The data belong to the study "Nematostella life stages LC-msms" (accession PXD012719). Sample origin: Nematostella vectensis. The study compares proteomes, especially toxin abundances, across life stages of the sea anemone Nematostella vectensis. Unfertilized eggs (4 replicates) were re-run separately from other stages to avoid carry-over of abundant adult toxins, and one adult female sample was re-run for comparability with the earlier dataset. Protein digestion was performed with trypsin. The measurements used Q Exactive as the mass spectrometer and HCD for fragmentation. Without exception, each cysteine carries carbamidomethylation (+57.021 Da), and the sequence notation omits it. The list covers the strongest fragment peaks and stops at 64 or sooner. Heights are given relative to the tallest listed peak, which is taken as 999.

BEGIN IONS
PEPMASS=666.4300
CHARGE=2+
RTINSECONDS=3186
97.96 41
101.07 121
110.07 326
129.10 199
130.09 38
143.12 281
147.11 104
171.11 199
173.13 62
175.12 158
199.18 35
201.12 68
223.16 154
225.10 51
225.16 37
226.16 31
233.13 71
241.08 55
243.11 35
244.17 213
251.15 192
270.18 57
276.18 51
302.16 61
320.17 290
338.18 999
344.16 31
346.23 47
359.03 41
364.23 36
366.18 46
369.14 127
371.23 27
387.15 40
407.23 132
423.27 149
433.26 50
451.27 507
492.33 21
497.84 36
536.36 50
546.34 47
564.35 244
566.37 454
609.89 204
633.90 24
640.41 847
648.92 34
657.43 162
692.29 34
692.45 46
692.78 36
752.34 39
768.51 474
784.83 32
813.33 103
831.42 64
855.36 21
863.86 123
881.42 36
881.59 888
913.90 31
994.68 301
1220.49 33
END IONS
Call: LSHILKPAIIAR - 0.99
Molecular formula: C62H110N18O14
Calculated mass: 1330.8449 Da
Precursor mass error: +0.4 ppm
Matched intensity: 72%
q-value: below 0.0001
Identified fragments: 338.18 = b3; 881.59 = y8; 640.41 = y6; 451.27 = b4; 768.51 = y7; 566.37 = y10++; 110.07 = immonium H; 994.68 = y9; 320.17 = b3-H2O; 564.35 = b5; 609.89 = y11++; 251.15 = internal HI; 657.43 = precursor-H2O++; 175.12 = y1; 223.16 = internal HI-CO; 423.27 = a4; 201.12 = b2; 173.13 = a2; 225.10 = internal SH; 536.36 = a5; 433.26 = b4-H2O; 546.34 = b5-H2O; 692.45 = b6; 364.23 = internal HIL; 497.84 = y9++; 226.16 = internal KP; 492.33 = internal HILK